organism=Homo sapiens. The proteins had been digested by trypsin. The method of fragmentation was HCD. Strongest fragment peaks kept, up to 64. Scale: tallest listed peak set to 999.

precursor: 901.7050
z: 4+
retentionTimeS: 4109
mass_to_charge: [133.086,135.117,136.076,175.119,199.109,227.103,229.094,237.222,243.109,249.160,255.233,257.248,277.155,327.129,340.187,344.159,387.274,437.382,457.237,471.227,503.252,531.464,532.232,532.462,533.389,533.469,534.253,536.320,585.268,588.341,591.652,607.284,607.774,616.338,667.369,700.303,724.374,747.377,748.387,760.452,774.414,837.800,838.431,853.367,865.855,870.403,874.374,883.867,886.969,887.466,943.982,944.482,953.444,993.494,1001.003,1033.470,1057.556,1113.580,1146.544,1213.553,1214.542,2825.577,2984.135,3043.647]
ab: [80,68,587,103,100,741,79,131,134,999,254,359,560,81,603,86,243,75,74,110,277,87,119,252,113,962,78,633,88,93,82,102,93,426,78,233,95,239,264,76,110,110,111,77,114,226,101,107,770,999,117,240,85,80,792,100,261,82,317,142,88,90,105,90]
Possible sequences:
- YLPEIMNDGLTNQINNPEVDVDITRPDTFIR at M+1 | strong, 90%
Chemical formula: C157H248N42O53S
Theoretical neutral mass: 3601.7723 Da
Matched intensity: 67%
Backbone bonds with an ion: 15 of 30
Source protein: Glypican-6 (GPC6, Q9Y625)
Position in protein: 431-461
Taxon: Homo sapiens
Peak annotations:
imm Y 136.076
y1 175.119
PE-CO internal 199.109
PE internal 227.103
NN internal 229.094
NQ internal 243.109
a2 249.160
b2 277.155
LPE internal 340.187
TNQ internal 344.159
PEIM internal 471.227
b4 503.252
y4 536.320
PEIMN internal 585.268
a5 588.341
y15^3 591.652
b5 616.338
PEIMND internal 700.303
y12^2 724.374
b6 747.377
y6 748.387
y14^2 838.431
y15^2 886.969
y7-NH3 887.466
y16^2 943.982
y16^2+i 944.482
y17^2 1001.003
b9 1033.470
y18^2 1057.556
b10 1146.544